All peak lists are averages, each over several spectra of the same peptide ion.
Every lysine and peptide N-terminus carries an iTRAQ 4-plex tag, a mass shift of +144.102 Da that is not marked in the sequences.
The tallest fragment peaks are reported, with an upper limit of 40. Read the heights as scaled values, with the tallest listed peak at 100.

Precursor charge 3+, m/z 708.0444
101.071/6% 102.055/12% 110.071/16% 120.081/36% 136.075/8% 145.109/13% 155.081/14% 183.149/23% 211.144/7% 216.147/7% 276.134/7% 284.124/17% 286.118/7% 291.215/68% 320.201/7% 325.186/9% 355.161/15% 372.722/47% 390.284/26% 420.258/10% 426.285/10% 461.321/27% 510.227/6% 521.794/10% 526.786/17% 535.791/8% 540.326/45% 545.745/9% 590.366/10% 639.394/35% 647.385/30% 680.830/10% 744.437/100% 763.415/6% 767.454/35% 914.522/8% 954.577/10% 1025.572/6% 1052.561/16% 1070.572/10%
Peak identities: y1 +K at 291.22; y2 +V at 390.28; y3 +A at 461.32; y4 +E at 590.37; y5 +G at 647.39; y6 +P at 744.44; y6^2 at 372.72; y8 +PL at 954.58; b1 +A at 216.15; b3 +PL at 426.29; b4 +N at 540.33; b5 +V at 639.39; b6 +Q at 767.45; b7 +F at 914.52; y7-18^2 at 420.26; b9-98 at 1070.57; int(PG) at 155.08; int(PL-28) at 183.15; int(PL) at 211.14; int(QF) at 276.13; int(PGE) at 284.12; int(PLN) at 325.19; int(PGEA) at 355.16; imm(Q) at 101.07; imm(E) at 102.06; imm(F) at 120.08; intact tag at 145.11
Candidate: APLNVQFSS[Phospho]PLPGEAVK
Chance of being right: 75%
Competing matches: APLNVQFS[Phospho]SPLPGEAVK [25%]
The fragments leave the site open.
Protein: Filamin-B (Flnb, Q80X90); Position in protein: 878-894; Species: Mus musculus

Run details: The sample analysed here came from Mus musculus. Fragmentation mode: HCD.